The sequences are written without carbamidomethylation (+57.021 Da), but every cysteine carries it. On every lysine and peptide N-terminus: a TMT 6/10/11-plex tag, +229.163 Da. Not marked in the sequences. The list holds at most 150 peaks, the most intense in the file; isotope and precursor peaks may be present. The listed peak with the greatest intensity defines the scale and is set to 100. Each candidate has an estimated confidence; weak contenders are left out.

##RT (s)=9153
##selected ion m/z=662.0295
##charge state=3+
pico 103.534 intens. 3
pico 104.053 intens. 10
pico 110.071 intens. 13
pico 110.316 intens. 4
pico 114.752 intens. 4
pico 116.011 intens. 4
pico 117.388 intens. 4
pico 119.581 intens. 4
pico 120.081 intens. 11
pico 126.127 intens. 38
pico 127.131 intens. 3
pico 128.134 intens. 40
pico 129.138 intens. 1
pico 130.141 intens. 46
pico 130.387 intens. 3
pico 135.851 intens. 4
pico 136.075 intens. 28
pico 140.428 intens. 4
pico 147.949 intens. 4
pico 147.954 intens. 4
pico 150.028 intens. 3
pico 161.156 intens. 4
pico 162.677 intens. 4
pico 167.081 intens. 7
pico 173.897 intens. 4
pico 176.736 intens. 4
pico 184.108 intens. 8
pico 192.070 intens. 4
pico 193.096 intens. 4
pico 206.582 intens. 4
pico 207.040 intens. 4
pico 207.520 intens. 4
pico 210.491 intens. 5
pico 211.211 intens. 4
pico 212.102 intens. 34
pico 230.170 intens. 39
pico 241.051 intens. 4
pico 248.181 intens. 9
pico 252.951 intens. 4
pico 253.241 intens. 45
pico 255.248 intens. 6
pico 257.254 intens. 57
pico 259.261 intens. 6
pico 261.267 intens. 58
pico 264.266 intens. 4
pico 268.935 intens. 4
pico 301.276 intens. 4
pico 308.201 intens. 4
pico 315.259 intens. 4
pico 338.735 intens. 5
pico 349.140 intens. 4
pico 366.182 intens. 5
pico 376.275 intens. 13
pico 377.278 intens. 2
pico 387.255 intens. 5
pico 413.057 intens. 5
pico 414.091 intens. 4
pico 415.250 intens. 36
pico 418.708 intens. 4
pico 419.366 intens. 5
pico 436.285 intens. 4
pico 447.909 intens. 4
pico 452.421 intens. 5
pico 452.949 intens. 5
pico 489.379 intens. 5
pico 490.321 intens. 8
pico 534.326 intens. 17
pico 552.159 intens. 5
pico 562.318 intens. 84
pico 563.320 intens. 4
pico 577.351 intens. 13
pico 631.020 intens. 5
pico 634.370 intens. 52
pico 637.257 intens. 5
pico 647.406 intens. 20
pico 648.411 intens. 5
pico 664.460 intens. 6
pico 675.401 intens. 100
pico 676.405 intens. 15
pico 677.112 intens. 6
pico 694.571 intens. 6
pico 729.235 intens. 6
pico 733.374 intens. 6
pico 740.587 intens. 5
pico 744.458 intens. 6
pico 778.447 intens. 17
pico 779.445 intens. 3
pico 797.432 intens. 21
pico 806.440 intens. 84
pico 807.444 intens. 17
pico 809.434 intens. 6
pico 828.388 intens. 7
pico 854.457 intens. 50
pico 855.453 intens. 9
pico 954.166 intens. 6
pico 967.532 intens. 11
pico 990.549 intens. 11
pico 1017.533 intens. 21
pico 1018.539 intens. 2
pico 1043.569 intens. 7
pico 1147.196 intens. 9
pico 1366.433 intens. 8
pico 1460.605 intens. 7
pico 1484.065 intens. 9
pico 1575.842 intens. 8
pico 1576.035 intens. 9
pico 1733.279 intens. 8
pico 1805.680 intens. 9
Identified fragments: 376.275: y1, 490.321: y2, 577.351: y3, 634.370: y4, 797.432: y5, 854.457: y6, 967.532: y7, 415.250: b2, 562.318: b3, 675.401: b4, 806.440: b5, 1017.533: b7, 387.255: a2, 534.326: a3, 647.406: a4, 778.447: a5, 184.108: int(PN-CO), 212.102: int(PN), 104.053: imm(M), 120.081: imm(F), 136.075: imm(Y), 230.170: whole tag, 126.127: reporter ion, 127.131: reporter ion, 128.134: reporter ion, 129.138: reporter ion, 130.141: reporter ion, 377.278: y1 13C, 563.320: b3 13C, 648.411: a4 13C, 676.405: b4 13C, 779.445: a5 13C, 807.444: b5 13C, 855.453: y6 13C, 1018.539: b7 13C
Putative peptide: GQFLMPNIGYGSNK [near certain]
Modifications: only the fixed ones
Precursor mass error: +0.7 ppm
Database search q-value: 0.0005
Protein's organism: Mytilus galloprovincialis
Measured neutral mass: 1983.067 Da
Order not shown by the fragments: G1-Q2, P6-N7

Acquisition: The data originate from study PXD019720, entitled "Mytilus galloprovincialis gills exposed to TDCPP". The sample was taken from Mytilus galloprovincialis. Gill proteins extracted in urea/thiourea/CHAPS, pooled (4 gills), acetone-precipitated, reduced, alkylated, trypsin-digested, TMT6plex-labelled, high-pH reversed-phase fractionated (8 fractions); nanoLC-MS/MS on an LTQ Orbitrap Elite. Sample conditions: run type: fraction series; material: gills; mixed conditions: control, solvent control (acetone) and TDCPP 10 µg/L at 7 and 28 days; extract: high pH reversed-phase peptide fraction; fraction: fraction 8. Cleaved with trypsin. Acquisition instrument: LTQ Orbitrap Elite.